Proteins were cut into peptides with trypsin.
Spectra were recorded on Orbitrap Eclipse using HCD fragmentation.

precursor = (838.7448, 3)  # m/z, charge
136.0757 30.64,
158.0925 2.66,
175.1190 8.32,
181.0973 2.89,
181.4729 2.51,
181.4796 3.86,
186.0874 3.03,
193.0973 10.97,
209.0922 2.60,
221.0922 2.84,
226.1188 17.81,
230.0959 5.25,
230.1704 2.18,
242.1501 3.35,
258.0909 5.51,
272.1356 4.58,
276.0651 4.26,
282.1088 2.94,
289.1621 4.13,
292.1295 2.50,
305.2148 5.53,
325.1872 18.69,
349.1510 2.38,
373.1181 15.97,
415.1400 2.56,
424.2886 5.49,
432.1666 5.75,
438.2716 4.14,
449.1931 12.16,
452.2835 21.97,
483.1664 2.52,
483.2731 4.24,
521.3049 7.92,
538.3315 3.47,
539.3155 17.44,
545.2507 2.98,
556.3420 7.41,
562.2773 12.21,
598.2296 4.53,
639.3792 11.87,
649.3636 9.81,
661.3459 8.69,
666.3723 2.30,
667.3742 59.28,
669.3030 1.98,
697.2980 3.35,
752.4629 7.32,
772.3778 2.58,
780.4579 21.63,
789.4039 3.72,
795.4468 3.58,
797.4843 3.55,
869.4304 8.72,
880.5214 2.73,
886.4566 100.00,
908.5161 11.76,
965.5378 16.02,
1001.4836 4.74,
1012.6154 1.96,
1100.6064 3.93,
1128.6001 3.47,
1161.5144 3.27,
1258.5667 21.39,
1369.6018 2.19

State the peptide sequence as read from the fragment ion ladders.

Precursor m/z 838.7448 at 3+ works out to 2513.213 Da neutral mass.

The y series goes from the C-terminus, and its starting value is water plus a proton (19.018):
y1 175.1190: +156.1012 = R
y2 289.1621: +114.0431 = N
y3 449.1931: +160.0310 = C(+57.02)
y4 562.2773: +113.0842 = L/I
y5 661.3459: +99.0686 = V
y6 789.4039: +128.0580 = Q
y7 886.4566: +97.0527 = P
y8 1001.4836: +115.0270 = D
y9 1161.5144: +160.0308 = C(+57.02)
y10 1258.5667: +97.0523 = P
MH+ - last y ion: 1255.65 = residues not identified by this step

From the N-terminus, the b series, with one proton (1.007) as its origin:
b1 452.2835: +451.2762 = F with the terminal +304.21
b2 539.3155: +87.0320 = S
b3 667.3742: +128.0587 = Q
b4 780.4579: +113.0837 = L/I
b5 908.5161: +128.0582 = Q
b6 965.5378: +57.0217 = G
b7 1128.6001: +163.0623 = Y

Joining the ladders at b 1128.6001 and y 1258.5667: 128.06 = Q

Peptide matched to the spectrum: [TMTpro]-FSQLQGYQPC[Carbamidomethyl]DPQVIC[Carbamidomethyl]NR, computed mass 2513.212 Da. Caveat: nothing in these steps tells L from I.

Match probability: 99%
Fragment ions:
y_1	175.1190
y_2	289.1621
y_3	449.1931
y_4	562.2773
y_5	661.3459
y_6	789.4039
y_7	886.4566
y_8	1001.4836
y_9	1161.5144
y_10	1258.5667
b_1	452.2835
b_2	539.3155
b_3	667.3742
b_4	780.4579
b_5	908.5161
b_6	965.5378
b_7	1128.6001
y_1-NH3	158.0925
y_2-NH3	272.1356
y_3-NH3	432.1666
y_4-NH3	545.2507
y_6-NH3	772.3778
y_7-NH3	869.4304
y_11-NH3	1369.6018
b_2-H2O	521.3049
b_3-H2O	649.3636
a_1	424.2886
a_3	639.3792
a_4	752.4629
a_5	880.5214
a_7	1100.6064
internal-QG	186.0874
internal-GY-CO	193.0973
internal-GY	221.0922
internal-QP	226.1188
internal-PC[Carbamidomethyl]-CO	230.0959
internal-QL	242.1501
internal-PC[Carbamidomethyl]	258.0909
internal-C[Carbamidomethyl]D	276.0651
internal-YQ	292.1295
internal-PQV	325.1872
internal-QGY	349.1510
internal-PC[Carbamidomethyl]D	373.1181
internal-PQVI	438.2716
internal-PC[Carbamidomethyl]DPQ	598.2296
internal-PC[Carbamidomethyl]DPQV	697.2980
Imm-Y	136.0757
tag ion	305.2148